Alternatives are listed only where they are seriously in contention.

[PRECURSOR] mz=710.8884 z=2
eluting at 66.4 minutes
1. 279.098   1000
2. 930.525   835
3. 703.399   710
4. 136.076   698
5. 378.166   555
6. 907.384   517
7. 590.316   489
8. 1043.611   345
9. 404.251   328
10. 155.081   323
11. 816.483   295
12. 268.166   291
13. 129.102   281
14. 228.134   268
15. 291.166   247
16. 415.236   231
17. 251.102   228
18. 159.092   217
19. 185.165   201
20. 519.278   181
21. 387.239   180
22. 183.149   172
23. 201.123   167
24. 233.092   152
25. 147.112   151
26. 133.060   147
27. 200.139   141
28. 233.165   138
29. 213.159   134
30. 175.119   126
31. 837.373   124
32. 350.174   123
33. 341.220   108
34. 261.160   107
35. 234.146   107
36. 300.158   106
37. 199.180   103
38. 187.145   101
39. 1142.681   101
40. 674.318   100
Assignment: YDVINIIADLGSK, 0.99
Modified residues: none
Theoretical neutral mass: 1419.7609 Da
Share of listed intensity explained: 70%
Bonds covered: 11 of 12
Measured neutral mass: 1419.762 Da
Stretches of unproven order: Y1-D2
Ions assigned:
b2: 279.098
y9: 930.525
y7: 703.399
Y immonium: 136.076
b3: 378.166
y6: 590.316
y10: 1043.611
y4: 404.251
y8: 816.483
y1-H2O: 129.102
IN internal: 228.134
y3: 291.166
a2: 251.102
VI-CO internal: 185.165
y5: 519.278
y1: 147.112
IN-CO internal: 200.139
VI internal: 213.159
a3: 350.174
INI internal: 341.220
y2: 234.146
IAD internal: 300.158
y11: 1142.681

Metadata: Conditions of this sample: organism: Meandrina meandrites; material: coral nubbin (tissue with skeleton). Enzyme: trypsin. The instrument was Orbitrap Fusion Lumos.